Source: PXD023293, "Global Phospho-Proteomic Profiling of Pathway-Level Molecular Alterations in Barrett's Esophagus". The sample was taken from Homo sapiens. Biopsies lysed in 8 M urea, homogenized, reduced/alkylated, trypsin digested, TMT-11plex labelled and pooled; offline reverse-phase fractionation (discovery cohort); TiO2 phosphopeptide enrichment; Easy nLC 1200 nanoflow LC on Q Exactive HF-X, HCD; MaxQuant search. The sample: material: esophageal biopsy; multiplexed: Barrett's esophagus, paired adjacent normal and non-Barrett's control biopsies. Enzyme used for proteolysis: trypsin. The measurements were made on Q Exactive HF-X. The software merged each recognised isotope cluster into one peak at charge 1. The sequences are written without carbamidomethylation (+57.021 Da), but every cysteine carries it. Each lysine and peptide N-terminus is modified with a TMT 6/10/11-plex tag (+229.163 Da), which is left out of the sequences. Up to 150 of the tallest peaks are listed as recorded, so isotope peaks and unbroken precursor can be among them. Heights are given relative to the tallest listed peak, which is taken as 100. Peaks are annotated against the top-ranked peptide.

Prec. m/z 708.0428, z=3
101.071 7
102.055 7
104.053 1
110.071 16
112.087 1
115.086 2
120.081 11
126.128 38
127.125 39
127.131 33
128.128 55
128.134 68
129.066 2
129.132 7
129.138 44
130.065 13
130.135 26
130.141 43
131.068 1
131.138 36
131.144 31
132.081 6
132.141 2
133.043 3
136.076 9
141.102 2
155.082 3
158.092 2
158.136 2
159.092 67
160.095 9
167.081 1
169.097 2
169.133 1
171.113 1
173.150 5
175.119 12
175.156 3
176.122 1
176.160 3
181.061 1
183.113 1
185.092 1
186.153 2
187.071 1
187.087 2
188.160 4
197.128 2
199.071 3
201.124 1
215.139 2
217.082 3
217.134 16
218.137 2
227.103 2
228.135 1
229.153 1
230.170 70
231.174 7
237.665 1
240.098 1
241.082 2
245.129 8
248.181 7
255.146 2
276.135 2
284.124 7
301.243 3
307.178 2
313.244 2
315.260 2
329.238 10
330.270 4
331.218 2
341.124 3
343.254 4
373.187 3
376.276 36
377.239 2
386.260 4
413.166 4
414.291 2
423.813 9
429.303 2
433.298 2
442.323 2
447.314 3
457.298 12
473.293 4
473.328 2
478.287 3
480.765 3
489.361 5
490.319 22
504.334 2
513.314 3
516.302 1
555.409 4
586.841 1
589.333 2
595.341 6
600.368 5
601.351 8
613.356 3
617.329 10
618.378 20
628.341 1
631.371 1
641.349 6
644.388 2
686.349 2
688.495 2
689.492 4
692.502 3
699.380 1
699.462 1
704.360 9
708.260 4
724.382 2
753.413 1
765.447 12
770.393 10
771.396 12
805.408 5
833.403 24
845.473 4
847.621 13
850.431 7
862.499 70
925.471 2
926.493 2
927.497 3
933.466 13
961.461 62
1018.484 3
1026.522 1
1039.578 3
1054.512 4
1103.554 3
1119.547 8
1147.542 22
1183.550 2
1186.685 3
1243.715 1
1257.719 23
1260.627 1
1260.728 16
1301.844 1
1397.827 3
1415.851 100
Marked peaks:
m/z 376.276: y1 +K
m/z 490.319: y2 +N
m/z 618.378: y3 +Q
m/z 765.447: y4 +F
m/z 862.499: y5 +P
m/z 329.238: b1 +V
m/z 457.298: b2 +Q
m/z 617.329: b3 +C
m/z 704.360: b4 +S
m/z 833.403: b5 +E
m/z 961.461: b6 +Q
m/z 1147.542: b7 +W
m/z 1260.627: b8 +I
m/z 473.293: y2-NH3
m/z 600.368: y3-H2O
m/z 601.351: y3-NH3
m/z 845.473: y5-NH3
m/z 686.349: b4-H2O
m/z 301.243: a1
m/z 429.303: a2
m/z 589.333: a3
m/z 805.408: a5
m/z 933.466: a6
m/z 1119.547: a7
m/z 199.071: internal SE-H2O
m/z 217.082: internal SE
m/z 217.134: internal PF-CO
m/z 245.129: internal PF
m/z 276.135: internal FQ
m/z 373.187: internal PFQ
m/z 101.071: immonium Q
m/z 102.055: immonium E
m/z 120.081: immonium F
m/z 133.043: immonium C(cam)
m/z 159.092: immonium W
m/z 230.170: tag ion
m/z 126.128: reporter ion
m/z 127.125: reporter ion
m/z 127.131: reporter ion
m/z 128.128: reporter ion
m/z 128.134: reporter ion
m/z 129.132: reporter ion
m/z 129.138: reporter ion
m/z 130.135: reporter ion
m/z 130.141: reporter ion
m/z 131.138: reporter ion
m/z 131.144: reporter ion
m/z 132.141: reporter ion M+1
m/z 160.095: immonium W M+1
m/z 218.137: internal PF-CO M+1
m/z 231.174: tag ion M+1
Leading candidate: VQCSEQWIPFQNK, probability 99%
Precursor mass error: -0.8 ppm; Intensity explained: 69%; Protein match: Lymphocyte antigen 75 (LY75, O60449); Protein positions: 949-961; Protein's organism: Homo sapiens; Observed mass: 2121.107 Da